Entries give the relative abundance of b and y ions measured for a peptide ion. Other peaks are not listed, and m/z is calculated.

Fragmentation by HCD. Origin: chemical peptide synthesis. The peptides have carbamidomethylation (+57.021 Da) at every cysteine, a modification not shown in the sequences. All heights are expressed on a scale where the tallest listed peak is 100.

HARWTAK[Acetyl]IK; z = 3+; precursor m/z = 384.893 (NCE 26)
147.113	19	y(1)
183.106	5	b(3)^2+
209.103	7	b(2)
260.197	7	y(2)
276.146	2	b(4)^2+
326.669	4	b(5)^2+
362.188	7	b(6)^2+
365.204	6	b(3)
430.302	7	y(3)
447.241	100	b(7)^2+
472.787	9	y(7)^2+
501.340	12	y(4)
503.783	11	b(8)^2+
508.306	96	y(8)^2+
602.387	5	y(5)
652.331	2	b(5)
723.369	10	b(6)
788.466	3	y(6)
893.474	19	b(7)

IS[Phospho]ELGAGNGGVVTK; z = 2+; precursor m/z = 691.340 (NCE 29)
147.113	7	y(1)
248.160	18	y(2)
281.090	5	b(2)
347.229	12	y(3)
410.132	9	b(3)
430.235	2	y(10)^2+
446.297	2	y(4)
486.777	9	y(11)^2+
503.319	2	y(5)
523.216	3	b(4)
560.340	13	y(6)
674.383	7	y(7)
731.405	57	y(8)
802.442	28	y(9)
859.463	100	y(10)
972.547	24	y(11)
1101.590	7	y(12)
1268.588	2	y(13)

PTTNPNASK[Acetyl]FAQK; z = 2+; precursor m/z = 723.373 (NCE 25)
147.113	7	y(1)
199.108	15	b(2)
275.171	6	y(2)
300.155	7	b(3)
346.208	8	y(3)
414.198	39	b(4)
493.277	12	y(4)
511.251	2	b(5)
516.777	28	y(9)^2+
550.772	3	b(10)^2+
573.799	6	y(10)^2+
624.323	8	y(11)^2+
625.294	2	b(6)
663.382	6	y(5)
674.846	7	y(12)^2+
696.331	5	b(7)
750.414	17	y(6)
783.363	2	b(8)
821.452	8	y(7)
935.495	9	y(8)
953.469	4	b(9)
1032.547	100	y(9)
1100.537	3	b(10)
1146.590	18	y(10)
1171.574	4	b(11)
1247.638	25	y(11)
1299.633	3	b(12)
1348.686	5	y(12)

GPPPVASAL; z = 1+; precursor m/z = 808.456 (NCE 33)
155.081	78	b(2)
252.134	39	b(3)
349.187	13	b(4)
448.255	28	b(5)
519.293	53	b(6)
557.329	18	y(6)
606.325	9	b(7)
654.382	100	y(7)
677.362	11	b(8)
751.435	14	y(8)

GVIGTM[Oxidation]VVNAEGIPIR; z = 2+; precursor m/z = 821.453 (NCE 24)
157.097	3	b(2)
175.119	5	y(1)
270.181	5	b(3)
327.203	3	b(4)
385.256	100	y(3)
428.250	5	b(5)
498.340	4	y(4)
555.361	18	y(5)
575.286	5	b(6)
607.832	3	y(11)^2+
658.356	5	y(12)^2+
674.354	9	b(7)
684.404	13	y(6)
686.866	6	y(13)^2+
743.408	39	y(14)^2+
755.441	12	y(7)
773.423	7	b(8)
869.484	31	y(8)
887.466	2	b(9)
958.503	4	b(10)
968.552	30	y(9)
1067.621	16	y(10)
1087.545	3	b(11)
1144.567	2	b(12)
1214.656	11	y(11)
1257.651	11	b(13)
1315.704	4	y(12)
1354.703	1	b(14)
1372.725	13	y(13)

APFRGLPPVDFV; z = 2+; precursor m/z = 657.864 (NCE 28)
118.086	3	y(1)
265.155	28	y(2)
370.216	20	b(7)^2+
380.182	4	y(3)
418.742	18	b(8)^2+
468.277	7	b(9)^2+
472.267	2	b(4)
525.790	45	b(10)^2+
529.288	3	b(5)
576.303	8	y(5)
599.324	24	b(11)^2+
622.345	3	y(11)^2+
642.372	95	b(6)
673.356	51	y(6)
739.425	14	b(7)
935.546	36	b(9)
1050.573	100	b(10)
1197.641	4	b(11)